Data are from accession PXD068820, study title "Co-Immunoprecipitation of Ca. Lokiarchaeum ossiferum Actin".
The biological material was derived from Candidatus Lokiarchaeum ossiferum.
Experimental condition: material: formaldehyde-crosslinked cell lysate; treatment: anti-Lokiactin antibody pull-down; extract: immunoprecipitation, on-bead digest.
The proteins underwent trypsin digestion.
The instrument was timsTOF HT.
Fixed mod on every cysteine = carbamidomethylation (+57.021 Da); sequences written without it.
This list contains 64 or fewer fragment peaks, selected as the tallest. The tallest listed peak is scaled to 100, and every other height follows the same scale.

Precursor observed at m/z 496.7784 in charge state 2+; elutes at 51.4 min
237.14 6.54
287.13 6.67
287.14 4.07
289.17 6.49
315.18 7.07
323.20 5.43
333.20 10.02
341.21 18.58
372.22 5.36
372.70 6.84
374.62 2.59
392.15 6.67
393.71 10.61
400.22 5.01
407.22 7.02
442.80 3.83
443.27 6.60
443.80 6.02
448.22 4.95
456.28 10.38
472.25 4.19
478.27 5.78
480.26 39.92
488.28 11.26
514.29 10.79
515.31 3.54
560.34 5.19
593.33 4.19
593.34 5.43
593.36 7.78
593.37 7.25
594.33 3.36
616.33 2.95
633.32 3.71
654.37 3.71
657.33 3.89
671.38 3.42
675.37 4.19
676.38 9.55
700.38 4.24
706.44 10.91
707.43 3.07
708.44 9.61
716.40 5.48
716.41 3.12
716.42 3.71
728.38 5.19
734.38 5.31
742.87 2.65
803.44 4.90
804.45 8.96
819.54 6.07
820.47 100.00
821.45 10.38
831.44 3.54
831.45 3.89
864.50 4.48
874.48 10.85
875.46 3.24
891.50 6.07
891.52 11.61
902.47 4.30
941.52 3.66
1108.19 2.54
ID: TANLLFWK, almost certain
Mods: none; Formula: C49H73N11O11; Calculated monoisotopic mass: 991.5491 Da; Precursor mass error: -6.9 ppm; Explained intensity: 41%; Cleavages seen: 5 of 7; From protein: Sulfide dehydrogenase subunit beta (NEF87_003530, A0ABY6HUQ4); Taxon: Candidatus Lokiarchaeum; Residues the ladder does not order: F6-K8
Peak assignments:
y6+	820.47
y3+	480.26
y7+	891.52
internal NLLF	488.28
y5+	706.44
y7-NH3+	874.48
y2-H2O+	315.18
b3+	287.13
y4+	593.34
b4+	400.22
y6-NH3+	803.44